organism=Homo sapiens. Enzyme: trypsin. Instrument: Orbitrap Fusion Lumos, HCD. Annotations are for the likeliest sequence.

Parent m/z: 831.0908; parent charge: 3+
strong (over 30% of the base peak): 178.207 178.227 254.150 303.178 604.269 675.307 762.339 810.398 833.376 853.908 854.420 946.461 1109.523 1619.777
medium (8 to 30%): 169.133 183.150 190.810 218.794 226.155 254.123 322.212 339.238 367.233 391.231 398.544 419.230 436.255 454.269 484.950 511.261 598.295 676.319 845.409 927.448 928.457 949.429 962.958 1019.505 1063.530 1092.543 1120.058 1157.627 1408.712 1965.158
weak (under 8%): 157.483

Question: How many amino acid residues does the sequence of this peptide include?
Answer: Number of residues: 23.

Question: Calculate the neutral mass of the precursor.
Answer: Subtract 1.00728 from the m/z and multiply the result by 3: 2490.251 Da.

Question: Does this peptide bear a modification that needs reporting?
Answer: Yes, it carries a diglycine remnant of ubiquitin on K13.

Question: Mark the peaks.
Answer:
y2: 303.178
y5: 604.269
y6: 675.307
y7: 762.339
y8: 833.376
y9: 946.461
y10: 1109.523
y14: 1619.777
y14(2+): 810.398
y15(2+): 853.908
y16(2+): 927.448
y17(2+): 962.958
y18(2+): 1019.505
b3: 254.150
b4: 367.233
b5: 454.269
y9-H2O: 928.457
b5-H2O: 436.255
a3: 226.155
a4: 339.238
internal SLAF: 419.230
internal PNGK(gg): 511.261

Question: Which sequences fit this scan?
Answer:
* GPVLSLAFSPNGK(gg)YLASAGEDQR (0.99)